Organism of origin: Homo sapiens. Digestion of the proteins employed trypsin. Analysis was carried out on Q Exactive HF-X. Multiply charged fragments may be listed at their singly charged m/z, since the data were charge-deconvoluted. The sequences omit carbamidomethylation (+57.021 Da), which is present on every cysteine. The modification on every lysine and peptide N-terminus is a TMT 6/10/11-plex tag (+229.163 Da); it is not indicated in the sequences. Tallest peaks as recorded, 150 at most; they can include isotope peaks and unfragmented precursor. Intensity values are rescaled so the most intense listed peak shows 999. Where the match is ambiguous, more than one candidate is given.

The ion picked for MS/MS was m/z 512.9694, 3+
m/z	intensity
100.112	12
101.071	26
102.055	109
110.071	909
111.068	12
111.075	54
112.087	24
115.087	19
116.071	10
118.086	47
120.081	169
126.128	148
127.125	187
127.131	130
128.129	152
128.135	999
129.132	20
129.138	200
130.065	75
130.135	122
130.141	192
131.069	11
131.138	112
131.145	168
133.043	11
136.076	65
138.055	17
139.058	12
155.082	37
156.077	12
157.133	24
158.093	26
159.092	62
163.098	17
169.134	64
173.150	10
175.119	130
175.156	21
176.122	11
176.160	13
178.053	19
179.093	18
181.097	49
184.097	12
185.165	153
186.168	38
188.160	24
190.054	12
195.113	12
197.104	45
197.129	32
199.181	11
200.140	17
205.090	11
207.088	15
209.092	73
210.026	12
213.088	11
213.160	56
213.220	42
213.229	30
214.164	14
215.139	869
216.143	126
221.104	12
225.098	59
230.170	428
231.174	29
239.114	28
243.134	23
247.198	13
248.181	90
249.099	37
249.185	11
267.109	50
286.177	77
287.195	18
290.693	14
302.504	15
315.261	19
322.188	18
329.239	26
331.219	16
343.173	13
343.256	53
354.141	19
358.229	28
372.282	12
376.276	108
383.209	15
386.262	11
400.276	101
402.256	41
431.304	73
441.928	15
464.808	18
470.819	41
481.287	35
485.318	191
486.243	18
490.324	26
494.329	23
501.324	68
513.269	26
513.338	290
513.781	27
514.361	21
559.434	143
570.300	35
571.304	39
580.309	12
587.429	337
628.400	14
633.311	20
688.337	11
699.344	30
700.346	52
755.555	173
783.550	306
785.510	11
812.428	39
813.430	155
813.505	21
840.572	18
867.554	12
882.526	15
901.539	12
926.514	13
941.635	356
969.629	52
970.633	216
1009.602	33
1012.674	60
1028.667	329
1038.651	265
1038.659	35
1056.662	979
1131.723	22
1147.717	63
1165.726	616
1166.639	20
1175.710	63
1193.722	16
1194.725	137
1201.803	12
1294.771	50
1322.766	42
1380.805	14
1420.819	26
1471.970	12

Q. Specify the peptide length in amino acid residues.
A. Its length is 9 residues.

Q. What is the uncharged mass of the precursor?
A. 1535.886 Da = 3 × (m/z − 1.00728).

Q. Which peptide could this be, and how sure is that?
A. KPVWSHEPV - 99%

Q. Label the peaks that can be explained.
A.
ion	m/z
Imm-E	102.055
Imm-H	110.071
Imm-H isotope	111.075
y1+	118.086
tag reporter	126.128
tag reporter	127.125
tag reporter	127.131
tag reporter	128.129
tag reporter	128.135
tag reporter	129.132
tag reporter	129.138
tag reporter	130.135
tag reporter	130.141
tag reporter	131.138
tag reporter	131.145
Imm-W	159.092
int(SH-CO)	197.104
y2-H2O+	197.129
int(SH-H2O)	207.088
y2+	215.139
y2+ isotope	216.143
int(SH)	225.098
cleaved tag	230.170
cleaved tag isotope	231.174
int(HE-CO)	239.114
int(HE-H2O)	249.099
int(HE)	267.109
int(SHE)	354.141
int(PVW)	383.209
b4++	485.318
a1+	559.434
b1+	587.429
a3+	755.555
b3+	783.550
a4+	941.635
b4+	969.629
a5+	1028.667
b5-H2O+	1038.651
b5+	1056.662
a6+	1165.726
b6-H2O+	1175.710
b6+	1193.722
a7+	1294.771
b7+	1322.766

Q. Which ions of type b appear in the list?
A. b1, b3, b4, b5, b6 and b7.

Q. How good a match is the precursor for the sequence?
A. The calculated m/z equals 512.9695; accordingly, the error equals -0.1 ppm.